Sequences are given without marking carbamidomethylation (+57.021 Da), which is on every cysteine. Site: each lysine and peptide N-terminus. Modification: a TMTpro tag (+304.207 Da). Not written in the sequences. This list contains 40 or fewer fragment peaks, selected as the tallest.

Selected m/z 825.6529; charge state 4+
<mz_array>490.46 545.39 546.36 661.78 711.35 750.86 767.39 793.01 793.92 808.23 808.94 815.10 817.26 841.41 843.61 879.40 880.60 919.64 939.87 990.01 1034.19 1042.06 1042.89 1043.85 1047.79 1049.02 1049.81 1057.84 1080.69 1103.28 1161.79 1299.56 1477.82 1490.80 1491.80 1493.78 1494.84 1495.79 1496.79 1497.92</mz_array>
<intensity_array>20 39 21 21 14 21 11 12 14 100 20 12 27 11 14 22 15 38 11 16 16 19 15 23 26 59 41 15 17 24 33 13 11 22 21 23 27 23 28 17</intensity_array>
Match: ETQTDSISRYETSSTSAGDRYDSLLGR
Confidence: fairly confident, 90%
Other candidates: none close
PTMs: only the fixed ones | Formula: C130[13C]7H220N38[15N]2O54 | Error: -1.5 ppm | Bond coverage: 6 of 26 | Protein match: Protein phosphatase 1 regulatory subunit 12A (PPP1R12A, O14974) | Location: 881-907 | Organism: Homo sapiens | Order not shown by the fragments: E1-D5, S6-R9, Y10-E11, S13-D19, R20-D22, S23-R27
Annotation: 490.46 (y8++) | 545.39 (y5+) | 661.78 (b9++) | 793.01 (y15++) | 843.61 (y16++) | 879.40 (b5+)

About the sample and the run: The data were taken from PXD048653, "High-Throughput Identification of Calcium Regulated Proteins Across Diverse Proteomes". Species: Homo sapiens. Conditions of this sample: strain: HEK293T; material: cell lysate, soluble fraction after heating; treatment: thermal gradient 42-62 °C (PISA); fraction: 3. Enzyme: trypsin. Mass spectrometer: Orbitrap Eclipse. Fragmentation method: CID. Fragment masses are of low resolution, good to about 0.5 m/z.